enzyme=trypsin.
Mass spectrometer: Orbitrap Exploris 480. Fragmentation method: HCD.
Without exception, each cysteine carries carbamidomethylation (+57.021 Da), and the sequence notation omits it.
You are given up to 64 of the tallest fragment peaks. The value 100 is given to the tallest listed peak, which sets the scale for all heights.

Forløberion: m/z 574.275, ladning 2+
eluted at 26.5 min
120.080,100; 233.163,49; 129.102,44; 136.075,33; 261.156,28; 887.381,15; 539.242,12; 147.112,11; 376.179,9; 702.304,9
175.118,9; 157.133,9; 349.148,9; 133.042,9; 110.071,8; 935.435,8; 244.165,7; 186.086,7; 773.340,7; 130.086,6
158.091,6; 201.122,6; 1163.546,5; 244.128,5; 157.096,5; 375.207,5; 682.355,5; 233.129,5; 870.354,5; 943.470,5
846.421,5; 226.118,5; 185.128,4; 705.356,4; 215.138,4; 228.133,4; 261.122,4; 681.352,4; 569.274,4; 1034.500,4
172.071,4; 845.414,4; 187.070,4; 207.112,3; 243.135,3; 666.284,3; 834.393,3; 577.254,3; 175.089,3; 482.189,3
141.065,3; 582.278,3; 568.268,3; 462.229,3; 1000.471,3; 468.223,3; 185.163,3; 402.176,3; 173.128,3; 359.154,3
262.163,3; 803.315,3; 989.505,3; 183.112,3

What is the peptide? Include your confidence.
FLNAYYDNK
Confidence: 99%
Next best: none close

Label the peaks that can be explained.
120.080 [Imm-F], 129.102 [y1-H2O], 130.086 [y1-NH3], 136.075 [Imm-Y], 147.112 [y1], 158.091 [NA-CO internal], 186.086 [NA internal], 228.133 [LN internal], 233.163 [a2], 244.128 [y2-NH3], 261.122 [y4-H2O^2], 261.156 [b2], 349.148 [NAY internal], 359.154 [y3-NH3], 375.207 [b3], 376.179 [y3], 462.229 [LNAY internal], 539.242 [y4], 702.304 [y5], 773.340 [y6], 870.354 [b7-NH3], 887.381 [b7], 1000.471 [y8]

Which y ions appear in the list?
y1, y3, y4, y5, y6 and y8.

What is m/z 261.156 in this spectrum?
m/z 261.156 is labelled b2, which refers to the first 2 residues (FL), charge 1+.

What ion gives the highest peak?
The peak at m/z 120.080 belongs to Imm-F, i.e. the immonium ion of phenylalanine.